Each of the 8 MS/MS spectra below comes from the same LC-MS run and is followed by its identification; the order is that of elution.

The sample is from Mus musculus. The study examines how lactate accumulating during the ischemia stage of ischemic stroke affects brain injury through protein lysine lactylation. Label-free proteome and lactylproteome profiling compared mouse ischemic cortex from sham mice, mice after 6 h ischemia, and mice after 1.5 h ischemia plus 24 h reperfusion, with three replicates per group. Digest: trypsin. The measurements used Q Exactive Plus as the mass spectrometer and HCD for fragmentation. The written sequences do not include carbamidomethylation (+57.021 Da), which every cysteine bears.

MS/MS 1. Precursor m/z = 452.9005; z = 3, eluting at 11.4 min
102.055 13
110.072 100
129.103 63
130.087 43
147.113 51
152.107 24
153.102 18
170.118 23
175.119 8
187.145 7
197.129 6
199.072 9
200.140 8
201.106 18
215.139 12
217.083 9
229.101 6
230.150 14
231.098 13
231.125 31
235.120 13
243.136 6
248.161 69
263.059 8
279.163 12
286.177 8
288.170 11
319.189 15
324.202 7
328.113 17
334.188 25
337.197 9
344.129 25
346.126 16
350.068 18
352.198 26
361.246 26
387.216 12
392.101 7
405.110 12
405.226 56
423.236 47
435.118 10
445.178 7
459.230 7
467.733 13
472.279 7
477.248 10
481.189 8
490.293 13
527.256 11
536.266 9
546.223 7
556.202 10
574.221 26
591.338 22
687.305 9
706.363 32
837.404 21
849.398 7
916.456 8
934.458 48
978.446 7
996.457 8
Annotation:
  147.113 y1
  248.161 y2
  361.246 y3
  490.293 y4
  591.338 y5
  706.363 y6
  837.404 y7
  934.458 y8
  467.733 y8++
  536.266 y9++
  286.177 b2
  423.236 b3
  996.457 b8
  129.103 y1-H2O
  130.087 y1-NH3
  230.150 y2-H2O
  472.279 y4-H2O
  916.456 y8-H2O
  527.256 y9-H2O++
  405.226 b3-H2O
  849.398 b7-H2O
  978.446 b8-H2O
  187.145 int IT-CO
  197.129 int IT-H2O
  199.072 int DT-H2O
  201.106 int PM-CO
  215.139 int IT
  217.083 int DT
  229.101 int PM
  231.098 int TE
  235.120 int HP
  243.136 int EI
  324.202 int K[hydroxyisobutyryl]H-CO
  328.113 int DTE-H2O
  344.129 int PMD
  346.126 int DTE
  352.198 int K[hydroxyisobutyryl]H
  445.178 int PMDT
  481.189 int HPMD
  574.221 int PMDTE
  687.305 int PMDTEI
  102.055 immonium E
  110.072 immonium H
Assignment: AK[hydroxyisobutyryl]HPMDTEITK (confidence 85%) / another sequence or form (confidence 15%)
Backbone bonds with an ion: 9 of 10
Order taken from the database: A1-K2

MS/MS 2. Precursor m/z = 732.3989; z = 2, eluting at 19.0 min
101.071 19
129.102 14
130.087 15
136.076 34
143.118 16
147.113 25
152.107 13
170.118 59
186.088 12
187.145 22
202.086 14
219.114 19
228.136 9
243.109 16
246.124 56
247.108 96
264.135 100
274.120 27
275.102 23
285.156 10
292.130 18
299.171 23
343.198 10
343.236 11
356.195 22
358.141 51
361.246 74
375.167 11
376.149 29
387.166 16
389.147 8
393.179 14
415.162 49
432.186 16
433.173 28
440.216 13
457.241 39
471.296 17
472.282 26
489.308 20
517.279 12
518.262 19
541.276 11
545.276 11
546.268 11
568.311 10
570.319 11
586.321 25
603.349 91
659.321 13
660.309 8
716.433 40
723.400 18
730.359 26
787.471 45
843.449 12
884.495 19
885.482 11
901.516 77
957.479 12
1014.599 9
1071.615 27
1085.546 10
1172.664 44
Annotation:
  147.113 y1
  361.246 y2
  489.308 y3
  603.349 y4
  716.433 y5
  787.471 y6
  901.516 y7
  1014.599 y8
  1071.615 y9
  1172.664 y10
  292.130 b2
  393.179 b3
  129.102 y1-H2O
  130.087 y1-NH3
  343.236 y2-H2O
  471.296 y3-H2O
  472.282 y3-NH3
  586.321 y4-NH3
  884.495 y7-NH3
  274.120 b2-H2O
  275.102 b2-NH3
  375.167 b3-H2O
  376.149 b3-NH3
  432.186 b4-H2O
  433.173 b4-NH3
  545.276 b5-H2O
  659.321 b6-H2O
  730.359 b7-H2O
  957.479 b9-H2O
  1085.546 b10-H2O
  101.071 a1
  264.135 a2
  723.400 precursor-H2O++
  186.088 int NA
  228.136 int IN
  243.109 int NQ
  285.156 int GIN
  299.171 int INA
  343.198 int QK[hydroxyisobutyryl]
  356.195 int INQ
  457.241 int NQK[hydroxyisobutyryl]
  136.076 immonium Y
Assignment: QYTGINAINQK[hydroxyisobutyryl]K (confidence 90%)
Backbone bonds with an ion: 10 of 11
Order taken from the database: Q1-Y2

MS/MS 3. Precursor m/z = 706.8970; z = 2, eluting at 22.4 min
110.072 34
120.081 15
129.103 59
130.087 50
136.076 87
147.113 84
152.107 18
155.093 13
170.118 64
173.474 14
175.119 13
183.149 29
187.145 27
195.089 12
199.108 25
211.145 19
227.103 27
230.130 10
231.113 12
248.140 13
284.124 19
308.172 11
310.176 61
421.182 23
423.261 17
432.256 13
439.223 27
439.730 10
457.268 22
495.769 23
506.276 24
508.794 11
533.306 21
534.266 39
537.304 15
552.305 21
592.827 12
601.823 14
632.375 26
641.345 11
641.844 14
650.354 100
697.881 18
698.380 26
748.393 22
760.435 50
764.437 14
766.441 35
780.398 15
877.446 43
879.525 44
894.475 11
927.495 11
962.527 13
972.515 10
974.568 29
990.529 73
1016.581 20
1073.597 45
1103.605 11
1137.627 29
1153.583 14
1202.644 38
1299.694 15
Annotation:
  147.113 y1
  310.176 y2
  423.261 y3
  552.305 y4
  766.441 y5
  879.525 y6
  1016.581 y7
  508.794 y7++
  1073.597 y8
  537.304 y8++
  1202.644 y9
  601.823 y9++
  1299.694 y10
  650.354 y10++
  211.145 b2
  534.266 b5
  990.529 b8
  495.769 b8++
  1103.605 b9
  129.103 y1-H2O
  130.087 y1-NH3
  592.827 y9-H2O++
  641.345 y10-H2O++
  641.844 y10-NH3++
  972.515 b8-H2O
  183.149 a2
  506.276 a5
  962.527 a8
  697.881 precursor-H2O++
  698.380 precursor-NH3++
  195.089 int GH
  199.108 int PE-CO
  227.103 int PE
  284.124 int PEG
  308.172 int GHL
  421.182 int PEGH
  457.268 int LK[hydroxyisobutyryl]E
  110.072 immonium H
  136.076 immonium Y
Assignment: LPEGHLK[hydroxyisobutyryl]ELYK (confidence 90%)
Backbone bonds with an ion: 10 of 10
Order taken from the database: none

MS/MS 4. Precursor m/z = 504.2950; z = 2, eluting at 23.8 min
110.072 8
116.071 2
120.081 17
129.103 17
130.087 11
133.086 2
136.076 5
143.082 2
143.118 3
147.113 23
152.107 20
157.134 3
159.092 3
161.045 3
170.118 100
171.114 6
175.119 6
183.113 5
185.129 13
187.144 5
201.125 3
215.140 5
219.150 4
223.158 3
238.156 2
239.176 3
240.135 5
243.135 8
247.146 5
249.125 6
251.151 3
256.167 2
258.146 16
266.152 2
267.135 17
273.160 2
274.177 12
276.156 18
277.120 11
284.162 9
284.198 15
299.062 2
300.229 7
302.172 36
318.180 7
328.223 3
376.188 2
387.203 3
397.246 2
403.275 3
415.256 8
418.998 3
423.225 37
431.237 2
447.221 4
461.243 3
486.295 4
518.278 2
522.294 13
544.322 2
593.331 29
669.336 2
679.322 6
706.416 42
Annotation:
  147.113 y1
  276.156 y2
  423.225 y3
  522.294 y4
  593.331 y5
  706.416 y6
  302.172 b2
  415.256 b3
  486.295 b4
  431.237 b7++
  129.103 y1-H2O
  130.087 y1-NH3
  258.146 y2-H2O
  284.162 b2-H2O
  397.246 b3-H2O
  274.177 a2
  143.118 int AV-CO
  157.134 int IA-CO
  171.114 int AV
  185.129 int IA
  219.150 int VF-CO
  247.146 int VF
  249.125 int FE-CO
  277.120 int FE
  284.198 int IAV
  300.229 int K[hydroxyisobutyryl]I-CO
  318.180 int AVF
  328.223 int K[hydroxyisobutyryl]I
  376.188 int VFE
  120.081 immonium F
Assignment: SK[hydroxyisobutyryl]IAVFEK (confidence 90%)
Backbone bonds with an ion: 6 of 7
Order taken from the database: S1-K2

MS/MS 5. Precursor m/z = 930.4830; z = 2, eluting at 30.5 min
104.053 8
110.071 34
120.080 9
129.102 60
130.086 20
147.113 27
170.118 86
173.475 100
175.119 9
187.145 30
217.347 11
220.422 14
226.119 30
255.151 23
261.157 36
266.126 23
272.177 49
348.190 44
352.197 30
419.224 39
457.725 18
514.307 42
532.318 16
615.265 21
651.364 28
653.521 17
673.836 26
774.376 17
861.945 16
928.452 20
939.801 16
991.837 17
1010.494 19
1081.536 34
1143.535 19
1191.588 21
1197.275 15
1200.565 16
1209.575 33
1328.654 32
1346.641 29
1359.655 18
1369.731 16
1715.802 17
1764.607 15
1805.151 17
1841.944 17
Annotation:
  147.113 y1
  261.157 y2
  348.190 y3
  419.224 y4
  532.318 y5
  1010.494 y9
  1081.536 y10
  1209.575 y11
  1346.641 y12
  673.836 y12++
  514.307 b3
  651.364 b4
  1328.654 b10
  129.102 y1-H2O
  130.086 y1-NH3
  1191.588 y11-H2O
  272.177 a2
  266.126 int HQ
  352.197 int K[hydroxyisobutyryl]H
  104.053 immonium M
  110.071 immonium H
  120.080 immonium F
Assignment: WLK[hydroxyisobutyryl]HQAFMAELASNK (confidence 90%)
Backbone bonds with an ion: 9 of 14
Order taken from the database: W1-K3, F7-E10

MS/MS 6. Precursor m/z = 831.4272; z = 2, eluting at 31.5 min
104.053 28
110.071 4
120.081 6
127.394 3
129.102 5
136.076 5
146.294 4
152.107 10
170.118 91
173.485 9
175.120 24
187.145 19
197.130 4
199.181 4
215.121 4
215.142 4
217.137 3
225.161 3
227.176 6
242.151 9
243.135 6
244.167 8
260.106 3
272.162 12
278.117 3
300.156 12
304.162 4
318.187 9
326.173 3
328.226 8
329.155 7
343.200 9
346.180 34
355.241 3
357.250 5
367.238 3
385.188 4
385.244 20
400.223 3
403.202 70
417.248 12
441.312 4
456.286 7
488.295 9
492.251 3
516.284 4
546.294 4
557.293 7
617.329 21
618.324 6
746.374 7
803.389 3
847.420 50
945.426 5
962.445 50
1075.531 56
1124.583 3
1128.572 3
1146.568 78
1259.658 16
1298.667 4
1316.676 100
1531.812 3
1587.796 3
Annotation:
  175.120 y1
  304.162 y2
  417.248 y3
  546.294 y4
  617.329 y5
  746.374 y6
  847.420 y7
  962.445 y8
  1075.531 y9
  1146.568 y10
  1259.658 y11
  1316.676 y12
  346.180 b2
  403.202 b3
  516.284 b4
  400.223 y3-NH3
  945.426 y8-NH3
  1298.667 y12-H2O
  329.155 b2-NH3
  385.188 b3-H2O
  318.187 a2
  488.295 a4
  215.142 int EL-CO
  242.151 int GLA
  243.135 int EL
  244.167 int K[hydroxyisobutyryl]G-CO
  272.162 int K[hydroxyisobutyryl]G
  300.156 int ALD
  385.244 int K[hydroxyisobutyryl]GL
  456.286 int K[hydroxyisobutyryl]GLA
  104.053 immonium M
Assignment: MK[hydroxyisobutyryl]GLALDTEAELER (confidence 90%)
Backbone bonds with an ion: 12 of 13
Order taken from the database: M1-K2

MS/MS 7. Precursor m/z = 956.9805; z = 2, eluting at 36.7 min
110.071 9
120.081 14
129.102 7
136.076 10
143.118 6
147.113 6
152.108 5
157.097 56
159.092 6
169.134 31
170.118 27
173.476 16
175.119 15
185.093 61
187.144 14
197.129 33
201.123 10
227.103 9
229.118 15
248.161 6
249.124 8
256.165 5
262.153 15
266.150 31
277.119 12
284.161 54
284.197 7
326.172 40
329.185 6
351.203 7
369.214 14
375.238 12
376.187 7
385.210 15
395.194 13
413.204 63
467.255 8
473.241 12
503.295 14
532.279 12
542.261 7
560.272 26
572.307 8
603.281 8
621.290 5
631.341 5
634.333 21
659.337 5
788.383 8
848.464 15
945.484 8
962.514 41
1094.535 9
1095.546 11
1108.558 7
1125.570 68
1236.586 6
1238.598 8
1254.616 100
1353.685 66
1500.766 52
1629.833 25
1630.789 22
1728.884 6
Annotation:
  175.119 y1
  262.153 y2
  375.238 y3
  503.295 y4
  634.333 y5
  848.464 y6
  962.514 y7
  1125.570 y8
  1254.616 y9
  1353.685 y10
  1500.766 y11
  1728.884 y13
  185.093 b2
  284.161 b3
  413.204 b4
  560.272 b5
  659.337 b6
  788.383 b7
  945.484 y7-NH3
  473.241 y7-NH3++
  1108.558 y8-NH3
  266.150 b3-H2O
  395.194 b4-H2O
  542.261 b5-H2O
  157.097 a2
  256.165 a3
  385.210 a4
  532.279 a5
  169.134 int PV-CO
  197.129 int PV
  201.123 int LS
  229.118 int VE
  249.124 int EF-CO
  277.119 int EF
  326.172 int PVE
  329.185 int NK[hydroxyisobutyryl]
  376.187 int VEF
  572.307 int PVEFV
  621.290 int EYNK[hydroxyisobutyryl]
  120.081 immonium F
  136.076 immonium Y
Assignment: SPVEFVEYNK[hydroxyisobutyryl]MQLSR (confidence 90%)
Backbone bonds with an ion: 13 of 14
Order taken from the database: S1-P2

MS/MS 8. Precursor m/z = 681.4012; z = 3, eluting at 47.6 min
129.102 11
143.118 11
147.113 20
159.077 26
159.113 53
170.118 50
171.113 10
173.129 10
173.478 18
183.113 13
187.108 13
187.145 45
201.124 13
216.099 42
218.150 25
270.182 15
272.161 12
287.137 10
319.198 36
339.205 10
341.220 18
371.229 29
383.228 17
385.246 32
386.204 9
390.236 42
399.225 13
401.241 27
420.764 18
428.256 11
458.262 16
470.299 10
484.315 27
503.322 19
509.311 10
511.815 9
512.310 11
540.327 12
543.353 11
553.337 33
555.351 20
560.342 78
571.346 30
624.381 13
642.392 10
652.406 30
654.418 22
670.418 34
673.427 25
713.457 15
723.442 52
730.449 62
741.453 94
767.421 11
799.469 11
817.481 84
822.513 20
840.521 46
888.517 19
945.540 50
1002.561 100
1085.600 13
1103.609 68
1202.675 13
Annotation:
  147.113 y1
  218.150 y2
  319.198 y3
  390.236 y4
  503.322 y5
  560.342 y6
  673.427 y7
  730.449 y8
  817.481 y9
  888.517 y10
  945.540 y11
  1002.561 y12
  1103.609 y13
  1202.675 y14
  187.108 b2
  401.241 b3
  201.124 b3++
  458.262 b4
  571.346 b5
  670.418 b6
  741.453 b7
  371.229 b7++
  840.521 b8
  420.764 b8++
  470.299 b9++
  129.102 y1-H2O
  272.161 y6-NH3++
  799.469 y9-H2O
  1085.600 y13-H2O
  383.228 b3-H2O
  553.337 b5-H2O
  652.406 b6-H2O
  723.442 b7-H2O
  822.513 b8-H2O
  511.815 b10-H2O++
  512.310 b10-NH3++
  540.327 b11-H2O++
  159.113 a2
  543.353 a5
  713.457 a7
  143.118 int GL-CO
  159.077 int TG
  171.113 int GL
  216.099 int TGG
  270.182 int GLV
  287.137 int TGGA
  341.220 int GLVA
  385.246 int K[hydroxyisobutyryl]GL
  484.315 int VK[hydroxyisobutyryl]GL
Assignment: SVK[hydroxyisobutyryl]GLVAVVTGGASGLGLATAK (confidence 90%)
Backbone bonds with an ion: 20 of 21
Order taken from the database: S1-V2